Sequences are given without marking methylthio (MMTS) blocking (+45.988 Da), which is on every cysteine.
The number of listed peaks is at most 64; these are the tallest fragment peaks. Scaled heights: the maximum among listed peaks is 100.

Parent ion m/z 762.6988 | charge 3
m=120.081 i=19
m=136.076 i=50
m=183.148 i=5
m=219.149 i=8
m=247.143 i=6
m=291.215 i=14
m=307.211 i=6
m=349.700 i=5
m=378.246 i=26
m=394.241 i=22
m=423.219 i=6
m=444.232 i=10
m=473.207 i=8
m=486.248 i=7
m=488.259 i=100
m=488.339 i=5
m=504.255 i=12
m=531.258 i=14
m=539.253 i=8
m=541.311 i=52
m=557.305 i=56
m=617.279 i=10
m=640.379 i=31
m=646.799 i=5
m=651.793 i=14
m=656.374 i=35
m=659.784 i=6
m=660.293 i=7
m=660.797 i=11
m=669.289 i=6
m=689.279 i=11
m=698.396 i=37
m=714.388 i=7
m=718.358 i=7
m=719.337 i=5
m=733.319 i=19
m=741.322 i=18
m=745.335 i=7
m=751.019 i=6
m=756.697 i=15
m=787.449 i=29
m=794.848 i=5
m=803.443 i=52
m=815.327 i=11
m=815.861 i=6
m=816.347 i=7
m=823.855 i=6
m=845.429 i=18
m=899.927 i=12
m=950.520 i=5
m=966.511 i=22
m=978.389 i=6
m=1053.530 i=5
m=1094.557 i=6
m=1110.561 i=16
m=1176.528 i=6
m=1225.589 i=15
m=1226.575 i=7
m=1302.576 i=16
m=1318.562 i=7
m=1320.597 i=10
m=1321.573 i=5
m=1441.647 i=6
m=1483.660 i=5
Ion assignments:
| m/z | ion |
|---|---|
| 787.449 | y(8) |
| 950.520 | y(9) +Y |
| 1441.647 | y(14) |
| 845.429 | b(8) |
| 1318.562 | b(13)-H2O |
| 756.697 | p-H2O^3+ |
| 120.081 | immonium F |
| 136.076 | immonium Y |
Interpretation: AQAQVEFADIGCGYGGLLVELS
Probability: 0.50
Close rivals: none

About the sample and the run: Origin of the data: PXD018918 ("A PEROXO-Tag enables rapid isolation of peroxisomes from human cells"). Sample from Homo sapiens. Sample conditions: strain: HEK293T; material: peroxisome immunoprecipitate; extract: anti-HA immunoprecipitation (PEROXO-IP); pool: Control-PEROXO and HA-PEROXO cells combined, high pH fractionated. Digestion of the proteins employed trypsin. Spectra were acquired by HCD fragmentation; the instrument was Q Exactive HF-X.